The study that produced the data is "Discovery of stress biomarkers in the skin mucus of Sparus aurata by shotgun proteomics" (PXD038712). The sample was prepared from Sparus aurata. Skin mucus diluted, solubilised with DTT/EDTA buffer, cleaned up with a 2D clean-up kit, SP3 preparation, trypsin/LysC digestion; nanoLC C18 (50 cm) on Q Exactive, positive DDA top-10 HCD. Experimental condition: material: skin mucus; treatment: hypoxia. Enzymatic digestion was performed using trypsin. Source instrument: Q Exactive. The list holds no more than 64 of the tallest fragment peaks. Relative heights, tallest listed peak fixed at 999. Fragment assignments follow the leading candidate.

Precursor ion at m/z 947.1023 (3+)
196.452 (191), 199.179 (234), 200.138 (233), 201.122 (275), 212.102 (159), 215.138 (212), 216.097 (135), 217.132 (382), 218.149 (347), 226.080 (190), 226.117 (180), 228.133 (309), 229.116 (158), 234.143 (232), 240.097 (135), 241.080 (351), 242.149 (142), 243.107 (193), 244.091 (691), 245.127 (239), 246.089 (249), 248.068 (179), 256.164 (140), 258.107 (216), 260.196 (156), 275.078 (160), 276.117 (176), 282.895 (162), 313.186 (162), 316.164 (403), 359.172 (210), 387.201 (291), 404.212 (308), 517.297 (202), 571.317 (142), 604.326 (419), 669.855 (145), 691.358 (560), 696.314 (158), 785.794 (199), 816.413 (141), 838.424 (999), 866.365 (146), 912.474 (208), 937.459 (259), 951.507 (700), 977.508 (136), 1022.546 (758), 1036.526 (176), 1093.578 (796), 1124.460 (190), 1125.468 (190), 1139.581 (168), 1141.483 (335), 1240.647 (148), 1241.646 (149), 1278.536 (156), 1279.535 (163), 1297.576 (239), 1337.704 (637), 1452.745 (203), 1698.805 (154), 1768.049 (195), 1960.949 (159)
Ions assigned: {"y(2)-H2O+": 200.138, "y(2)-NH3+": 201.122, "internal NP": 212.102, "internal DQ-CO": 216.097, "internal PF-CO": 217.132, "y(2)+": 218.149, "internal NI": 228.133, "b(2)-H2O+": 241.080, "internal NQ": 243.107, "internal DQ": 244.091, "internal PF": 245.127, "internal SC[+57.0215]": 248.068, "internal AAL": 256.164, "internal ADA": 258.107, "internal C[+57.0215]N": 275.078, "internal PFA": 316.164, "internal NPF": 359.172, "internal PFAA": 387.201, "y(4)+": 404.212, "y(5)+": 517.297, "y(6)+": 604.326, "y(7)+": 691.358, "y(8)+": 838.424, "y(9)+": 951.507, "y(10)+": 1022.546, "y(11)+": 1093.578, "b(10)-NH3+": 1124.460, "b(10)-NH3+ 13C": 1125.468, "b(10)+": 1141.483, "y(12)+": 1240.647, "y(12)+ 13C": 1241.646, "y(13)+": 1337.704, "y(16)+": 1698.805}
Top candidate: [+42.0106]-TDQGNNNQNISC[+57.0215]NPFAALFSSLADAK
Certainty: high, 90%
Mods: acetylation on the N-terminus and carbamidomethylation on C12
Elemental formula: C119H183N35O44S
Theoretical neutral mass: 2838.2879 Da
Error: -1.0 ppm
Explained intensity: 67%
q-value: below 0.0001
Protein: Ubiquitin conjugation factor E4 A (UBE4A, A0A671X1A6)
Position in protein: 27-52
Order not fixed by the main ion series: T1-I10, S11-N13, A23-D24, A25-K26